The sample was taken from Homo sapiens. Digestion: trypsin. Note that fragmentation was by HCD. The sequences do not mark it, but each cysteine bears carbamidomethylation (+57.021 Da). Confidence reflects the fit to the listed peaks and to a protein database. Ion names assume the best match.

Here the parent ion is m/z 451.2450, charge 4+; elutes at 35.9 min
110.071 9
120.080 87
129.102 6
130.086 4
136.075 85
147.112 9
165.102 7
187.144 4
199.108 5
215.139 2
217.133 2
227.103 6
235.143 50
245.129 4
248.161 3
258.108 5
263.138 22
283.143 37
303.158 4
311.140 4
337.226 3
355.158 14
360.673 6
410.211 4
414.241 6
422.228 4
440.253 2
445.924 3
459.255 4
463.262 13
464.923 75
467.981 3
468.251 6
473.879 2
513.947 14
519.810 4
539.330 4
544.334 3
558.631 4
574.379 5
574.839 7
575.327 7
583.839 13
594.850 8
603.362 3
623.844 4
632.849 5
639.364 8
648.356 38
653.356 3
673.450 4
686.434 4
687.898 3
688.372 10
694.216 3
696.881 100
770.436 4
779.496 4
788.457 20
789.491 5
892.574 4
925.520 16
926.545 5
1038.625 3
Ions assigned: 110.071 = immonium H, 120.080 = immonium F, 129.102 = y_1-H2O, 130.086 = y_1-NH3, 136.075 = immonium Y, 147.112 = y_1, 199.108 = int PE-CO, 227.103 = int PE, 235.143 = a_2, 245.129 = b_2-H2O, 248.161 = y_2, 258.108 = int EQ, 263.138 = b_2, 283.143 = int YF-CO, 311.140 = int YF, 337.226 = y_6 2+, 355.158 = int PEQ, 410.211 = b_3, 463.262 = y_8 2+, 464.923 = y_12 3+, 513.947 = y_13 3+, 519.810 = y_9 2+, 575.327 = y_10-NH3 2+, 583.839 = y_10 2+, 648.356 = y_11 2+, 688.372 = y_12-NH3 2+, 696.881 = y_12 2+, 788.457 = y_7, 925.520 = y_8
Rank 1: VYFPEQIHDVVRATK [0.99]
Modified residues: none | Elemental formula: C83H128N22O23 | Calculated mass: 1800.9523 Da | Species: Homo sapiens